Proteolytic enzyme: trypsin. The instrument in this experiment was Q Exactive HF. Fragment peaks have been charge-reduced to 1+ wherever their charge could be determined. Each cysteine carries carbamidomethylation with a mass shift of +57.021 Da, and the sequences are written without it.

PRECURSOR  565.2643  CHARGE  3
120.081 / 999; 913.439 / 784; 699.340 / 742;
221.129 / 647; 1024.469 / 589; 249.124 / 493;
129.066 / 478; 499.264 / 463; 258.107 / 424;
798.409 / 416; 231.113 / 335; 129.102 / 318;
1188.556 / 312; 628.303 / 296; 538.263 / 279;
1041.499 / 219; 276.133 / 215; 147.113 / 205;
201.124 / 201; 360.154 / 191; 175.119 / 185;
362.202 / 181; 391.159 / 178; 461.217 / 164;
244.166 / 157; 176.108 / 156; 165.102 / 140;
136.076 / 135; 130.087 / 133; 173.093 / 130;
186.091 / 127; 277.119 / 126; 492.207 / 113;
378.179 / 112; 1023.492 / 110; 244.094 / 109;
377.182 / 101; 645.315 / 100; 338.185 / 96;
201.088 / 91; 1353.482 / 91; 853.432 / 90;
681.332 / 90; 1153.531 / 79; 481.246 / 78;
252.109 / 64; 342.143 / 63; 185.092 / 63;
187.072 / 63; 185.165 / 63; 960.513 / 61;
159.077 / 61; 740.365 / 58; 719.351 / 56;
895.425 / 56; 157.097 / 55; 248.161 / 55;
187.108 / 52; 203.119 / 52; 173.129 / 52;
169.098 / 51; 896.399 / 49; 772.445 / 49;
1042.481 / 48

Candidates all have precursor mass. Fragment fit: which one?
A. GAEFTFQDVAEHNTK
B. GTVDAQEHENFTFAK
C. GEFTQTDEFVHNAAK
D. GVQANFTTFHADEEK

Selected: A, GAEFTFQDVAEHNTK.

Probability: 0.99
Annotation: 120.081 immonium F, 129.066 b2, 129.102 y1-H2O, 130.087 y1-NH3, 147.113 y1, 173.093 y3-NH3²⁺, 201.088 int. AE, 221.129 int. FT-CO, 231.113 int. FT-H2O, 244.094 int. QD, 248.161 y2, 249.124 int. FT, 252.109 int. HN, 258.107 b3, 276.133 int. FQ, 277.119 int. EF, 362.202 y3, 377.182 int. TFQ, 391.159 int. FQD, 481.246 y4-H2O, 492.207 int. TFQD, 499.264 y4, 628.303 y5, 645.315 y11²⁺, 681.332 y6-H2O, 699.340 y6, 798.409 y7, 895.425 y8-H2O, 896.399 y8-NH3, 913.439 y8, 1023.492 y9-H2O, 1024.469 y9-NH3, 1041.499 y9, 1188.556 y10